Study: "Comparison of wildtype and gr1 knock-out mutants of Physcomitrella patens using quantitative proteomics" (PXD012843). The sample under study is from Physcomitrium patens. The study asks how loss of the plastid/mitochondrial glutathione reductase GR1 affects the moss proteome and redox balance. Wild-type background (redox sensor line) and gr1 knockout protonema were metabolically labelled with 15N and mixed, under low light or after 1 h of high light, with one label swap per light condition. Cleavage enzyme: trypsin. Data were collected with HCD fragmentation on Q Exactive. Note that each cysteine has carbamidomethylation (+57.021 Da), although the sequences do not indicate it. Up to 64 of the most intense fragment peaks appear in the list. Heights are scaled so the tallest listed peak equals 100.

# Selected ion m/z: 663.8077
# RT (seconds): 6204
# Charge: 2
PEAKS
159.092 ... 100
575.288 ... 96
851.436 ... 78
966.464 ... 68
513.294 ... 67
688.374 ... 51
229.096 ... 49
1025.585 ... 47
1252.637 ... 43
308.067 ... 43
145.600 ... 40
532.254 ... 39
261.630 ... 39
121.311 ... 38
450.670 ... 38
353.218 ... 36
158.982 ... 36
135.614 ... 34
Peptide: SSWDYISQGQR
ID confidence: 0.90
PTMs: none; Formula: C57H83N17O20; Calculated monoisotopic mass: 1325.6000 Da; Precursor error: +0.6 ppm; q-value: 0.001; Protein: Ribulose bisphosphate carboxylase/oxygenase activase, chloroplastic (LOC112290569, A9RES5); Position in protein: 109-119; Observed mass: 1325.601 Da; Cleavage: one end was not made by the enzyme
Peak assignments:
m/z 575.288: y5
m/z 688.374: y6
m/z 851.436: y7
m/z 966.464: y8
m/z 159.092: imm W